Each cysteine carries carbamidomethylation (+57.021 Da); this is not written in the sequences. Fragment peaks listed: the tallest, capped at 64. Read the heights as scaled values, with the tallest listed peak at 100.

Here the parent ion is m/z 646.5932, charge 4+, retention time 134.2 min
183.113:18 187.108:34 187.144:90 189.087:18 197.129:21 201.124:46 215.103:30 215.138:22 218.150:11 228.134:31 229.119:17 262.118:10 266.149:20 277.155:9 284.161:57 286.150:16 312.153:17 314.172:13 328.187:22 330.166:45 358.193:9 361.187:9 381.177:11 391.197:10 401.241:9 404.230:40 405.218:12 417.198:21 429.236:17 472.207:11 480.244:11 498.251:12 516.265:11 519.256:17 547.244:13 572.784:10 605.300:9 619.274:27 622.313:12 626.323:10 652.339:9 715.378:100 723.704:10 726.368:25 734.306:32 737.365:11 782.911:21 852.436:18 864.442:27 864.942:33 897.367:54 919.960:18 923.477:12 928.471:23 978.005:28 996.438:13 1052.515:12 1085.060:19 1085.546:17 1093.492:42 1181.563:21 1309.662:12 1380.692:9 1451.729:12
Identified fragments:
y2 218.150
y3 404.230
y4 519.256
y6 715.378
y6++ 358.193
y7 852.436
y8 923.477
y9 1052.515
y10 1181.563
y11 1309.662
y12 1380.692
y13 1451.729
y13++ 726.368
y14++ 782.911
y15++ 864.442
y16++ 928.471
y17++ 978.005
y17+++ 652.339
y19++ 1085.060
y19+++ 723.704
b2 201.124
y16-NH3++ 919.960
b2-H2O 183.113
b3-H2O 284.161
int(DV-CO) 187.108
int(TL-CO) 187.144
int(ST) 189.087
int(PV) 197.129
int(DV) 215.103
int(TL) 215.138
int(VQ) 228.134
int(LD) 229.119
int(YL) 277.155
int(PVD) 312.153
int(DVV) 314.172
int(LDV) 328.187
int(TLD) 330.166
int(VQY) 391.197
int(STLD) 417.198
int(TLDV) 429.236
y15++ isotope 864.942
Potential peptides:
#1 LSTLDVVQYLAAKEEAHPVDWAK (prob. 0.99)
Elemental formula: C118H183N29O36
Theoretical neutral mass: 2582.3381 Da
Mass error: +2.2 ppm
Share of listed intensity explained: 73%
Cleavages seen: 17 of 22
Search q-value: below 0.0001
Likely interfering peptide: REPKDWAFNVFTPVYDFCHR, 4+, precursor 646.81. Ions: b2 286.150, y3 472.207, y4 619.274, b5 626.323, y5 734.306, y6 897.367, y7 996.438, y8 1093.492

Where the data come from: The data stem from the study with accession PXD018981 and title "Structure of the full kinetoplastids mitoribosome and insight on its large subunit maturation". Organisms in this study: Leishmania tarentolae and Trypanosoma cruzi cruzi. Cleavage enzyme: trypsin. The mass spectrometer used was Q Exactive, with HCD as the fragmentation method.